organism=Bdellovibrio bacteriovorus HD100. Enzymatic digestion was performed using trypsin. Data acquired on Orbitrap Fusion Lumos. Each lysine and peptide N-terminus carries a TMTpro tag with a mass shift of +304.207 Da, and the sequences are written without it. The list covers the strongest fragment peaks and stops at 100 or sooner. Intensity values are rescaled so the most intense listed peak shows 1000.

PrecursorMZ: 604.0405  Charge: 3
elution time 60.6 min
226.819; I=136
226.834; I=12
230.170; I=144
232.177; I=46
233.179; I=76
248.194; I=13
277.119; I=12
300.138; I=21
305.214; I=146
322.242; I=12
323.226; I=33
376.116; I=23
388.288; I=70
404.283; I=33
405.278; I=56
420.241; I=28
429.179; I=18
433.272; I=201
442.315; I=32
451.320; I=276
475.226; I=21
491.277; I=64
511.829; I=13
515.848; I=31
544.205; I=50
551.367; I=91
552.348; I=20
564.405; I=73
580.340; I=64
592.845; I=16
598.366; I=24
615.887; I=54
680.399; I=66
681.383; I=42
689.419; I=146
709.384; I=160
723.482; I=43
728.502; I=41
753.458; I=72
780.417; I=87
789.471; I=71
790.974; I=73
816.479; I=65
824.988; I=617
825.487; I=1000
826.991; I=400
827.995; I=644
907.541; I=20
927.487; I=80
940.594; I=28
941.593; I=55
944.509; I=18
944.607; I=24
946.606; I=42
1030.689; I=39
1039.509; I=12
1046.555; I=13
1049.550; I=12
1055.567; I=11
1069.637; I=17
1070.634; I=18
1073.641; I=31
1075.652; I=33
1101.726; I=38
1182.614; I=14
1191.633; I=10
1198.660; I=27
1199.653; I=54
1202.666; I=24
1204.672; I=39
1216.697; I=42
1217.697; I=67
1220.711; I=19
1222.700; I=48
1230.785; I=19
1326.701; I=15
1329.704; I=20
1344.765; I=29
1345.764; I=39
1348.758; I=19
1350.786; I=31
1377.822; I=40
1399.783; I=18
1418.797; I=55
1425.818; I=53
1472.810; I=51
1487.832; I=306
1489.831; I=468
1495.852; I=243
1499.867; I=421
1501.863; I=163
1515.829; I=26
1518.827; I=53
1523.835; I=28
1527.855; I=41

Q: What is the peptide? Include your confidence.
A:
* QFEAFKK (99%)

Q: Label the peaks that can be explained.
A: 305.214 = tag ion | 405.278 = a1+ | 433.272 = b1+ | 442.315 = y2++ | 451.320 = y1+ | 515.848 = y3++ | 551.367 = y4++ | 552.348 = a2+ | 580.340 = b2+ | 598.366 = prec-NH3+++ | 615.887 = y5++ | 680.399 = b6++ | 681.383 = a3+ | 689.419 = y6++ | 709.384 = b3+ | 780.417 = b4+ | 927.487 = b5+ | 1030.689 = y3+ | 1101.726 = y4+